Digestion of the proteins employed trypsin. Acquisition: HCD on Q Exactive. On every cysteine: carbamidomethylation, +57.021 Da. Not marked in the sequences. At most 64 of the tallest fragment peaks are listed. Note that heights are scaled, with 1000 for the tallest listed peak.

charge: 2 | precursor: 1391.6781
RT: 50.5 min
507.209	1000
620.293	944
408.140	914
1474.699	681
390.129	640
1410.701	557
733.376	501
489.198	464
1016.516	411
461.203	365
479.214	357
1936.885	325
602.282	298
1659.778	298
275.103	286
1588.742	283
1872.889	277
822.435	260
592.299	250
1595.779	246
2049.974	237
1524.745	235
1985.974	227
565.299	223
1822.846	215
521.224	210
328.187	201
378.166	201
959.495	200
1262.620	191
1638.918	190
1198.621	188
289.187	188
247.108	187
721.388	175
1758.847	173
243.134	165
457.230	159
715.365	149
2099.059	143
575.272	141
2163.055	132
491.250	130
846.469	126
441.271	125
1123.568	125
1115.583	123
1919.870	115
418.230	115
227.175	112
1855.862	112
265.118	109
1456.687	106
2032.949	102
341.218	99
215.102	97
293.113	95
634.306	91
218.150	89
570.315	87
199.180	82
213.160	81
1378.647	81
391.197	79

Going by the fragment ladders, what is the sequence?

The precursor, m/z 1391.6781 with charge state 2+, has neutral mass 2781.342 Da.

The y-ion series, read from the C-terminus, with a start of 19.018 (water plus a proton):
y2 218.150: +199.132 = maybe A + K; order not shown
y3 289.187: +71.037 = A
y4 418.230: +129.043 = E
y5 565.299: +147.069 = F
y? 721.388: +156.089 = maybe R, or G + V; order not shown
y? 822.435: +101.047 = T
y? 959.495: +137.060 = H
y? 1016.516: +57.021 = G
y? 1115.583: +99.067 = V
y? 1262.620: +147.037 = M(+15.99)
y? 1474.699: +212.079 = maybe D + P; order not shown
y? 1588.742: +114.043 = N
y? 1659.778: +71.036 = A
y? 1822.846: +163.068 = Y
y? 1936.885: +114.039 = N
y? 2049.974: +113.089 = L/I
y? 2163.055: +113.081 = L/I
Subtracting the last y ion from MH+: 619.29 = residues left unassigned

b series, N-terminal end first, starting from the mass of a proton (1.007):
b2 293.113: +292.106 = maybe E + Y; order not shown
b3 408.140: +115.027 = D
b4 507.209: +99.069 = V
b5 620.293: +113.084 = L/I
b6 733.376: +113.083 = L/I
b7 846.469: +113.093 = L/I
b9 1123.568: +277.099 = maybe N + Y; order not shown

Together the steps give <292.106>DVLLLNYAN<212.079>M(+15.99)VGHT<156.089>FEA<199.132>, with each open stretch written as its mass. L is written for L/I.

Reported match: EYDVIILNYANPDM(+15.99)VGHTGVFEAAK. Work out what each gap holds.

EY accounts for the 292.106 gap (calc. 292.106).
PD accounts for the 212.079 gap (calc. 212.080).
GV accounts for the 156.089 gap (calc. 156.090).
AK accounts for the 199.132 gap (calc. 199.132).
Its calculated mass is 2781.332 Da, and the precursor gives 2781.342.

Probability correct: 99%
Fragment ions:
| m/z | ion |
|---|---|
| 218.150 | y2 |
| 289.187 | y3 |
| 418.230 | y4 |
| 565.299 | y5 |
| 721.388 | y7 |
| 822.435 | y8 |
| 959.495 | y9 |
| 1016.516 | y10 |
| 1115.583 | y11 |
| 1262.620 | y12 |
| 1474.699 | y14 |
| 1588.742 | y15 |
| 1659.778 | y16 |
| 1822.846 | y17 |
| 1936.885 | y18 |
| 2049.974 | y19 |
| 2163.055 | y20 |
| 293.113 | b2 |
| 408.140 | b3 |
| 507.209 | b4 |
| 620.293 | b5 |
| 733.376 | b6 |
| 846.469 | b7 |
| 1123.568 | b9 |
| 1198.621 | y12-CH4SO |
| 1410.701 | y14-CH4SO |
| 1456.687 | y14-H2O |
| 1524.745 | y15-CH4SO |
| 1595.779 | y16-CH4SO |
| 1758.847 | y17-CH4SO |
| 1872.889 | y18-CH4SO |
| 1919.870 | y18-NH3 |
| 1985.974 | y19-CH4SO |
| 2032.949 | y19-NH3 |
| 2099.059 | y20-CH4SO |
| 275.103 | b2-H2O |
| 390.129 | b3-H2O |
| 489.198 | b4-H2O |
| 602.282 | b5-H2O |
| 715.365 | b6-H2O |
| 265.118 | a2 |
| 479.214 | a4 |
| 592.299 | a5 |
| 199.180 | II-CO internal |
| 213.160 | VI internal |
| 215.102 | DV internal |
| 227.175 | II internal |
| 328.187 | DVI internal |
| 341.218 | ILN internal |
| 378.166 | YDV internal |
| 391.197 | LNY internal |
| 441.271 | DVII internal |
| 491.250 | YDVI internal |